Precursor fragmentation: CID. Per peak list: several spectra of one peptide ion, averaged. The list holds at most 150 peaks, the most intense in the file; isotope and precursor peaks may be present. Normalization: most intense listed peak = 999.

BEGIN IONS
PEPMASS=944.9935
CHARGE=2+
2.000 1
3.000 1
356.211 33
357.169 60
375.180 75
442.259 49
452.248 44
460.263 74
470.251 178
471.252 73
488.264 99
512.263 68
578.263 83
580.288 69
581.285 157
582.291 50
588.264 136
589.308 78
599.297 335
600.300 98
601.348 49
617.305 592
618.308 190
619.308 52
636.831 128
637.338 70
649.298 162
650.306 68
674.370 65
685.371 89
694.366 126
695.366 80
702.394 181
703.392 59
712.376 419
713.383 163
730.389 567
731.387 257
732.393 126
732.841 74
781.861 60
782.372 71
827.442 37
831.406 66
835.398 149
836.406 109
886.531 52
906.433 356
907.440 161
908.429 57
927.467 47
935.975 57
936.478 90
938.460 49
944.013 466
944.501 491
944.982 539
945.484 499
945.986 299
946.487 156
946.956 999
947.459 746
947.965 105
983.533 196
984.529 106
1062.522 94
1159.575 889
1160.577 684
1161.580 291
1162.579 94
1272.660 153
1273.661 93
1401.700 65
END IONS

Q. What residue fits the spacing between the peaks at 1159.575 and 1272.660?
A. Observed 113.085, residue mass 113.084, matched to leucine or isoleucine (L/I).

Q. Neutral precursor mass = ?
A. From (m/z − 1.00728) × 2 we get 1887.972 Da.

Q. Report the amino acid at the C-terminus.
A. Residue: arginine (R).

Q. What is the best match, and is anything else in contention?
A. {"SLSSLELPGVASVANAMSR": 0.99}

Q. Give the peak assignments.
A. 356.21 (internal LEL); 357.17 (b(4)-18); 375.18 (b(4)); 460.26 (a(5)); 470.25 (b(5)-18); 471.25 (b(5)-18 M+1); 488.26 (b(5)); 578.26 (y(5)); 580.29 (y(12)^2); 589.31 (a(6)); 599.30 (b(6)-18); 600.30 (b(6)-18 M+1); 617.31 (b(6)); 618.31 (b(6) M+1); 619.31 (b(6) M+2); 636.83 (y(13)^2); 637.34 (y(13)^2 M+1); 649.30 (y(6)); 650.31 (y(6) M+1); 702.39 (a(7)); 703.39 (a(7) M+1); 712.38 (b(7)-18); 713.38 (b(7)-18 M+1); 730.39 (b(7)); 731.39 (b(7) M+1); 732.39 (b(7) M+2); 827.44 (b(8)); 835.40 (y(8)); 836.41 (y(8) M+1); 906.43 (y(9)); 907.44 (y(9) M+1); 908.43 (y(9) M+2); 935.98 (parent-18^2); 936.48 (parent-17^2); 944.98 (parent^2); 945.48 (parent^2 M+1); 945.99 (parent^2 M+2); 946.49 (parent^2 M+3); 983.53 (b(10)); 984.53 (b(10) M+1); 1062.52 (y(11)); 1159.58 (y(12)); 1160.58 (y(12) M+1); 1161.58 (y(12) M+2); 1162.58 (y(12) M+3); 1272.66 (y(13)); 1273.66 (y(13) M+1); 1401.70 (y(14))

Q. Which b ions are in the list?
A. b4, b5, b6, b7, b8 and b10.

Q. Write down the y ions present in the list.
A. y5, y6, y8, y9, y11, y12, y13 and y14.

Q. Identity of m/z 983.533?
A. Peak at m/z 983.533, assigned b(10): the first 10 residues (SLSSLELPGV), charge 1+.